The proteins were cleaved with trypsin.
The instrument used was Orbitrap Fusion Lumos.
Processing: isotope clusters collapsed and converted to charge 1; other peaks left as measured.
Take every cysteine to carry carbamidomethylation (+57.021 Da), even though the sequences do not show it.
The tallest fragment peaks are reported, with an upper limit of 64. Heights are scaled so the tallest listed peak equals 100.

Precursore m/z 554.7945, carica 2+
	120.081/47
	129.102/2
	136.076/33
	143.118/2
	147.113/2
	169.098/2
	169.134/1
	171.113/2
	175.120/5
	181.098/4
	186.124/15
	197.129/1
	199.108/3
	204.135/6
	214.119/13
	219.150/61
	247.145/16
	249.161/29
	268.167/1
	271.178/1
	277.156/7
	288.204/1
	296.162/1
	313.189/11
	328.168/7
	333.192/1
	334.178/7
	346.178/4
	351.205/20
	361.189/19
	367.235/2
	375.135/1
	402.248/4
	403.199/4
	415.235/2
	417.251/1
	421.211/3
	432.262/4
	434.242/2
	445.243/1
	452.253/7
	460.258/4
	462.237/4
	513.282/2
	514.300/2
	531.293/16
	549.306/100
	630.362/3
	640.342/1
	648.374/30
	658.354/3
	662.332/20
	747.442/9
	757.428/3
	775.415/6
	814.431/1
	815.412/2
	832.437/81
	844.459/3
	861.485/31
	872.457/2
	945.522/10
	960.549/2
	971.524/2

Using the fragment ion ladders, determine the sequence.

Converting the precursor at m/z 554.7945 (2+) to neutral mass gives 1107.574 Da.

Reading the y ions from the C-terminus, with water plus a proton (19.018) as the start:
y1 175.120: +156.102 = R
y2 288.204: +113.084 = L/I
y3 402.248: +114.044 = N
y4 531.293: +129.045 = E
y5 662.332: +131.039 = M
y6 775.415: +113.083 = L/I
y7 832.437: +57.022 = G
y8 945.522: +113.085 = L/I
Subtract the last y ion from the whole peptide (MH+): 163.06 = Y

b series, read from the N-terminus, beginning at a proton (1.007):
b2 277.156: +276.149 = maybe L/I + Y; order not shown
b3 334.178: +57.022 = G

matched_peptide = YLGLMENLR; calculated_mass = 1107.575 Da. Note that the steps do not separate L from I.

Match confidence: firm, 99%
Peak annotations: 175.120 y1, 288.204 y2, 402.248 y3, 531.293 y4, 662.332 y5, 775.415 y6, 832.437 y7, 945.522 y8, 277.156 b2, 334.178 b3, 271.178 y2-NH3, 513.282 y4-H2O, 814.431 y7-H2O, 815.412 y7-NH3, 249.161 a2, 375.135 int(MEN), 136.076 imm(Y)